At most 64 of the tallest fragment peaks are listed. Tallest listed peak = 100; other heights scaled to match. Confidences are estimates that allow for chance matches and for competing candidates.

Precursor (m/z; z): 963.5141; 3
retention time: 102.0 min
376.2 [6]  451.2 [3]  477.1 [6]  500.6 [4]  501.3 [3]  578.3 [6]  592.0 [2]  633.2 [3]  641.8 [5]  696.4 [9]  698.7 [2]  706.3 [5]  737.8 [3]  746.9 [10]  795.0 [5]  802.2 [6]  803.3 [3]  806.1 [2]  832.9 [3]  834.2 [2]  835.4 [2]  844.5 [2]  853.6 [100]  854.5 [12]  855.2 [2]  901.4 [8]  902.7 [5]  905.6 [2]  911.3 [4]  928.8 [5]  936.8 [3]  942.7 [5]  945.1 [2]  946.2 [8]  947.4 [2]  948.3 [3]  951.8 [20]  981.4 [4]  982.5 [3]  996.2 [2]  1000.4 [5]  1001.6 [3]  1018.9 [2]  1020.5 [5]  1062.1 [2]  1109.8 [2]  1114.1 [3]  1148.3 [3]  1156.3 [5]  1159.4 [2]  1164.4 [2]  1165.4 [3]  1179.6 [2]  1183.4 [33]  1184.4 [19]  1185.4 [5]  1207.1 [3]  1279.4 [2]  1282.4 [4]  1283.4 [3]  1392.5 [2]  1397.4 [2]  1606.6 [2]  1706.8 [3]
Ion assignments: 376.2: y1 +K[+229.1629], 477.1: y2 +T, 578.3: y3 +T, 706.3: y4 +Q, 834.2: y5 +Q, 981.4: y6 +F, 1183.4: y8 +N[+0.9840]S, 1282.4: y9 +V, 641.8: y9²⁺, 802.2: b6, 901.4: b7 +V, 1000.4: b8 +V, 696.4: b11²⁺ +YDI, 746.9: b12²⁺ +T, 1606.6: b13 +N, 853.6: b14²⁺ +V, 1165.4: y8-H2O, 737.8: b12-H2O²⁺, 803.3: b6+i, 1184.4: y8+i, 1283.4: y9+i
Candidate peptides:
* [+229.1629]-DSTVAVVVYDITNVN[+0.9840]SFQQTTK[+229.1629]: 80%
* [+229.1629]-DSTVAVVVYDITNVNSFQ[+0.9840]QTTK[+229.1629]: 10%
Same sequence; the site is what is uncertain.
Observed mass: 2887.520 Da

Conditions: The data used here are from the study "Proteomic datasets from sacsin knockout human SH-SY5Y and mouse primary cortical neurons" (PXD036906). Source species: Mus musculus. Digest: trypsin. Precursor fragmentation: CID. Expect fragment mass errors of up to 0.5 m/z.